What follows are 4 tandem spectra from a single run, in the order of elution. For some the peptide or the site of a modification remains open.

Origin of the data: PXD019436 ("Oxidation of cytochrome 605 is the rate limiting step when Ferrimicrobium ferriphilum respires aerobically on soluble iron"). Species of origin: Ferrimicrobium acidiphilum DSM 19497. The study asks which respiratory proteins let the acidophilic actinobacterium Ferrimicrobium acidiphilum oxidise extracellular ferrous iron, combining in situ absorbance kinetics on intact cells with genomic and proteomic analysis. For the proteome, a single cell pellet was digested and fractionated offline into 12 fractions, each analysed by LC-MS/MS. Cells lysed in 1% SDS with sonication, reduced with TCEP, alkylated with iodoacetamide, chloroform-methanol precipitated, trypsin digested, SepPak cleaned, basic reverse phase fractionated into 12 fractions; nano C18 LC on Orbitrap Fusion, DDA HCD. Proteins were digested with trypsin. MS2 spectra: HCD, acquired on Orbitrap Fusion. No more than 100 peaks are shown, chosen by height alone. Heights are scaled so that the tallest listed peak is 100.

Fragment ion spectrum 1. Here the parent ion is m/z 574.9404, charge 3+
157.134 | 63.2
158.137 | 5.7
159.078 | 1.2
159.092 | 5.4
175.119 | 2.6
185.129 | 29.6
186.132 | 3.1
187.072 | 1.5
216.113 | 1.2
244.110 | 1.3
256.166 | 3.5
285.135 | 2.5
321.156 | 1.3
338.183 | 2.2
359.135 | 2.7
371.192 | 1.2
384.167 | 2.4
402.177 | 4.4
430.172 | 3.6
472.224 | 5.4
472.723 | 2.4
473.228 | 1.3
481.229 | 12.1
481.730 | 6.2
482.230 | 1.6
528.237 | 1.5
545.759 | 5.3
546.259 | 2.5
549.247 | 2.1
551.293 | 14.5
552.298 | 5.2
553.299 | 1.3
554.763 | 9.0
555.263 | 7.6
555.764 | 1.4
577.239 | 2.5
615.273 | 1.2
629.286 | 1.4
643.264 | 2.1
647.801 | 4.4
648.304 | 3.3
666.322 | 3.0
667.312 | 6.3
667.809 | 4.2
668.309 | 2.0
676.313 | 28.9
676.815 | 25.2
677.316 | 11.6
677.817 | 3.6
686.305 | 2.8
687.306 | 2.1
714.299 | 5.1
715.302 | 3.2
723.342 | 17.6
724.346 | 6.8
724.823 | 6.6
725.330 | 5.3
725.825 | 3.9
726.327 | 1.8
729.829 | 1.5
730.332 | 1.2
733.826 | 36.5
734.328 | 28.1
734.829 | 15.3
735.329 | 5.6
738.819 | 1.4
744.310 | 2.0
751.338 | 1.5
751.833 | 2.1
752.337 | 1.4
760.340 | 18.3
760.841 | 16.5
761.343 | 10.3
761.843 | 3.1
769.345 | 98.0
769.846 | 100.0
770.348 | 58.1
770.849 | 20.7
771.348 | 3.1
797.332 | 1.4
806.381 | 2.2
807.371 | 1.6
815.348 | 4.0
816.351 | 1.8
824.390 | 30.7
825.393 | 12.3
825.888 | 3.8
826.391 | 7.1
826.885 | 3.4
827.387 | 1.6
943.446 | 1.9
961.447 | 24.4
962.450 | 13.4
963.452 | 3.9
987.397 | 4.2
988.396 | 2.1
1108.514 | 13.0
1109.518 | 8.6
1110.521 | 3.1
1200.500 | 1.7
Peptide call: ALAN[Deamidated]GWFHTGDGGVYR isolated at M+1 (prob. 90%)
Explained intensity: 93%
Protein match: Long-chain-fatty-acid--CoA ligase (FEAC_01680, A0A0D8FYC7)
Assigned peaks: y14^2+i (769.846); y14^2 (769.345); a2 (157.134); y14^2+2i (770.348); y13^2 (733.826); y8 (824.390); b2 (185.129); y12^2 (676.313); y13^2+i (734.328); y12^2+i (676.815); y9 (961.447); y14^2+3i (770.849); y14-H2O^2 (760.340); y7 (723.342); y14-H2O^2+i (760.841); y13^2+2i (734.829); y5 (551.293); y9+i (962.450); y10 (1108.514); y8+i (825.393); y9^2 (481.229); y12^2+2i (677.316); y14-H2O^2+2i (761.343); y10^2 (554.763); y10+i (1109.518); y10^2+i (555.263); y8+2i (826.391); y7+i (724.346); y13-H2O^2 (724.823); y12-H2O^2 (667.312); y9^2+i (481.730); a2+i (158.137); y13^2+3i (735.329); immonium W (159.092); y9-H2O^2 (472.224); y10-H2O^2 (545.759); y13-H2O^2+i (725.330); y5+i (552.298); y11^2 (647.801); y12-H2O^2+i (667.809); y9+2i (963.452); y13-H2O^2+2i (725.825); y12^2+3i (677.817); int AN[Deamidated]GW (430.172); b3 (256.166); y11^2+i (648.304); y14-H2O^2+3i (761.843); y10+2i (1110.521); b2+i (186.132); y6 (666.322); int N[Deamidated]GW (359.135); y1 (175.119); int FH (285.135); y10-H2O^2+i (546.259); y9-H2O^2+i (472.723); y8-H2O (806.381); y2 (338.183); y12-H2O^2+2i (668.309); y9-H2O (943.446); y13-H2O^2+3i (726.327); y9^2+2i (482.230); y8+3i (827.387); y8-NH3 (807.371); int GWFH (528.237); int AN[Deamidated] (187.072); y10^2+2i (555.764); y2-NH3 (321.156); y5+2i (553.299); int GW (244.110); y9-H2O^2+2i (473.228); int GW-CO (216.113); int TG (159.078); b4 (371.192)

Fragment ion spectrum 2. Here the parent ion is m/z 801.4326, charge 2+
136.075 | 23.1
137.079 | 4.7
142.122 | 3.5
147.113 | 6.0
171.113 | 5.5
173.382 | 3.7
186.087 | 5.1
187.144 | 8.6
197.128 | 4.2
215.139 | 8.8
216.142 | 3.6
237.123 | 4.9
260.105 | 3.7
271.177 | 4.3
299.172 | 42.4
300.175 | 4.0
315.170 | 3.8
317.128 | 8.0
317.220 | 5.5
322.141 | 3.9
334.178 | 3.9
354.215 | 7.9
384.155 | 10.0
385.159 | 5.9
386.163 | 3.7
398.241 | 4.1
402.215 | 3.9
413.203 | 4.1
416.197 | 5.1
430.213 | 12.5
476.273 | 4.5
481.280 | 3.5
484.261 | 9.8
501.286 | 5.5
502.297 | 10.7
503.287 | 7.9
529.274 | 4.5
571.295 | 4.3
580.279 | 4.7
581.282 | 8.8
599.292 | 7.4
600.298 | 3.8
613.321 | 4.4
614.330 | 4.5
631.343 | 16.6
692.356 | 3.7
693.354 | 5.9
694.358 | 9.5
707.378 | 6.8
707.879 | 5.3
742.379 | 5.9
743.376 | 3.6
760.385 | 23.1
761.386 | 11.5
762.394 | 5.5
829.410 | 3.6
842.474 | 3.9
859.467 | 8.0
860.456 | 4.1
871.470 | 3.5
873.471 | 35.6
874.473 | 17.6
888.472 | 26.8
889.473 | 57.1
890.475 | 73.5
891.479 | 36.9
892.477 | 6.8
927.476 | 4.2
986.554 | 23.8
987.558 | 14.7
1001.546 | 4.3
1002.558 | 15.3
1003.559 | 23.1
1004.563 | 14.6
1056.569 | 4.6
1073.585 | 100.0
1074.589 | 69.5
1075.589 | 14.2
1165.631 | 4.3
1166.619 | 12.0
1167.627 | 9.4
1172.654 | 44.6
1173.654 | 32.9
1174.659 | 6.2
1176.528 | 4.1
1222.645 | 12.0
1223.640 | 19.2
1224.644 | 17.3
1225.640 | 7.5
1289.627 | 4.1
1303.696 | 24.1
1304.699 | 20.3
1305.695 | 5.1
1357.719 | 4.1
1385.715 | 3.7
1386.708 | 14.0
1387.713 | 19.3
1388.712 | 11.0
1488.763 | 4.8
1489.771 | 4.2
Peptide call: LGQMVSLLEQ[Deamidated]GQAVK (prob. 75%); or LGQMVSLLEQGQ[Deamidated]AVK (prob. 20%)
Protein match: Arginine--tRNA ligase (argS, A0A0D8FYN6)
Assigned peaks for the leading candidate: y10 (1073.585); y10+i (1074.589); y11 (1172.654); b3 (299.172); y8 (873.471); y11+i (1173.654); y12 (1303.696); y9 (986.554); y7 (760.385); y12+i (1304.699); y8+i (874.473); y6 (631.343); y9+i (987.558); y10+2i (1075.589); b4 (430.213); y7+i (761.386); y5 (502.297); int GQM (317.128); b6-NH3 (599.292); y13-H2O^2 (707.378); y11+2i (1174.659); y1 (147.113); y7-H2O (742.379); b2 (171.113); y7+2i (762.394); y3 (317.220); y13-H2O^2+i (707.879); int GQ (186.087); int GQMV (416.197); y12+2i (1305.695); y14 (1488.763); a3 (271.177); y14+i (1489.771); b3+i (300.175); a4 (402.215); b8 (842.474); b6-NH3+i (600.298); int QM (260.105); y7-H2O+i (743.376)

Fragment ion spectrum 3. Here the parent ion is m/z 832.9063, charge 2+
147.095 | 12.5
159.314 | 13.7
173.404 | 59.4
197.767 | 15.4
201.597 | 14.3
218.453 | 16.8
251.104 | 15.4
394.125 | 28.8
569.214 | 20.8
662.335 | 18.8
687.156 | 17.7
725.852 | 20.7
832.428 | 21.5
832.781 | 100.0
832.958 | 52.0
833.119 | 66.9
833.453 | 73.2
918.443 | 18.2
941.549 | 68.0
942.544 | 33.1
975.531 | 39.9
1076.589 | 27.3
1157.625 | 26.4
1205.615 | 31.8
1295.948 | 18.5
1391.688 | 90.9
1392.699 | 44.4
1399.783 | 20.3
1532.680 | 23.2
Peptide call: IC[Carbamidomethyl]GEETSLIESLEGK (prob. 90%)
Error: +0.3 ppm
Explained intensity: 25%
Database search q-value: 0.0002
Protein match: NADH-quinone oxidoreductase subunit 1 (nqo1, A0A0D8FWY3)
Assigned peaks: y13 (1391.688); y13+i (1392.699); y9 (975.531); y11 (1205.615); y10 (1076.589); y6 (662.335)

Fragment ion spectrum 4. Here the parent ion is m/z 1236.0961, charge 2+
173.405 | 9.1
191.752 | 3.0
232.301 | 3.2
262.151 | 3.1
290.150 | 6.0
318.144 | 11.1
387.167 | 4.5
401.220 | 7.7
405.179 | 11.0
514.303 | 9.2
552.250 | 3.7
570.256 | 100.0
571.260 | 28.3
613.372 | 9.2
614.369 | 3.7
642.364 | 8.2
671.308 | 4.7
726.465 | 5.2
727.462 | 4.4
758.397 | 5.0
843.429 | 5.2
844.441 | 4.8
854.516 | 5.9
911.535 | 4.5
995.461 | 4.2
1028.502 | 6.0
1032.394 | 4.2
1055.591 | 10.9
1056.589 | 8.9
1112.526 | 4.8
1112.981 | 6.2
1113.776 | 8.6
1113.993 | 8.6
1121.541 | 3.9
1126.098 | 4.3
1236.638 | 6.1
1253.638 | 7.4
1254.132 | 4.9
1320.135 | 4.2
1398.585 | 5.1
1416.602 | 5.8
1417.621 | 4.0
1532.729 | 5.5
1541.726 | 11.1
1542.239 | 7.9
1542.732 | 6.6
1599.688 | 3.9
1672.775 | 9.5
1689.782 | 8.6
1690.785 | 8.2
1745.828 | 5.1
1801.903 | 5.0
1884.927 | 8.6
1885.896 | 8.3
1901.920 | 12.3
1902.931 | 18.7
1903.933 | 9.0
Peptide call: VIPGFVIQGGSPTNNDFGTPGYSF (prob. 90%)
Error: -1.1 ppm
Explained intensity: 50%
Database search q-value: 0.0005
Protein match: Peptidyl-prolyl cis-trans isomerase (cypB, A0A0D8FTG1)
Assigned peaks: y5 (570.256); y5+i (571.260); int PGY (318.144); int PGYS (405.179); b11 (1055.591); b5 (514.303); b6 (613.372); b11+i (1056.589); b19-NH3 (1884.927); int PGFVIQ (642.364); int PGFV (401.220); b8 (854.516); y13 (1416.602); y13-H2O (1398.585); y6 (671.308); b9 (911.535); y16-H2O (1599.688); y5-H2O (552.250)